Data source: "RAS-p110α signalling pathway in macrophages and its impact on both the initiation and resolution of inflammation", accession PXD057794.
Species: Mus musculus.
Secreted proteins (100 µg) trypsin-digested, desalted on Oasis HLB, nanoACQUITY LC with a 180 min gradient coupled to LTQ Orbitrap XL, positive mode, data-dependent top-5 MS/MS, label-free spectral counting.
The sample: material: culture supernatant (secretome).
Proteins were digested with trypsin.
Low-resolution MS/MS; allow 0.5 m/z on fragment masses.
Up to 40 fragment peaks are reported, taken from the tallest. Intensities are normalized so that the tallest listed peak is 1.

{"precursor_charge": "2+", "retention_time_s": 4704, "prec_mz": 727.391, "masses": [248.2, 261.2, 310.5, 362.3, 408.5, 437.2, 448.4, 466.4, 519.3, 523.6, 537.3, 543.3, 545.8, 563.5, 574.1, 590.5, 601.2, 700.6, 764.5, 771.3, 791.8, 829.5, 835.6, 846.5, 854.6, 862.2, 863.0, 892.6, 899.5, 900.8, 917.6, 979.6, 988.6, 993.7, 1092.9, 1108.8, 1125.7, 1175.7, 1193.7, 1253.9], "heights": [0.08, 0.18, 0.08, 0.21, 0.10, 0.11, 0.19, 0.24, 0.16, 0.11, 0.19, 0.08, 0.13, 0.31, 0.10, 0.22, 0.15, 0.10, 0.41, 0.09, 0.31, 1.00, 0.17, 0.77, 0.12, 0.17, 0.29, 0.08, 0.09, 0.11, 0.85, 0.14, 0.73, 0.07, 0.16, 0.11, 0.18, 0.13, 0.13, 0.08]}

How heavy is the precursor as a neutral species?
Take the m/z, subtract 1.00728, multiply what remains by 2, and you get 1452.767 Da.

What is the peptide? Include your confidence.
SLGAHAAGVAGSLTNK
Certainty: confident, 99%

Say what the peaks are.
261.2 y2+ | 362.3 y3+ | 448.4 b5-H2O+ | 466.4 b5+ | 519.3 b6-H2O+ | 537.3 b6+ | 563.5 y12++ | 590.5 b7-H2O+ | 764.5 b9+ | 829.5 y9-NH3+ | 835.6 b10+ | 846.5 y9+ | 892.6 b11+ | 899.5 y10-H2O+ | 917.6 y10+ | 979.6 b12+ | 988.6 y11+ | 1125.7 y12+ | 1175.7 b14-H2O+ | 1193.7 b14+ | 1253.9 y14+

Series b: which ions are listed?
b5, b6, b9, b10, b11, b12 and b14.

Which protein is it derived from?
Lipoprotein lipase (Lpl, P11152), residues 159 to 174.

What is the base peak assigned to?
m/z 829.5, ion y9-NH3+, the last 9 residues (GVAGSLTNK), charge 1+ after loss of ammonia.

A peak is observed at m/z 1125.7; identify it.
The signal at m/z 1125.7 is annotated y12+: the last 12 residues (HAAGVAGSLTNK), charge 1+.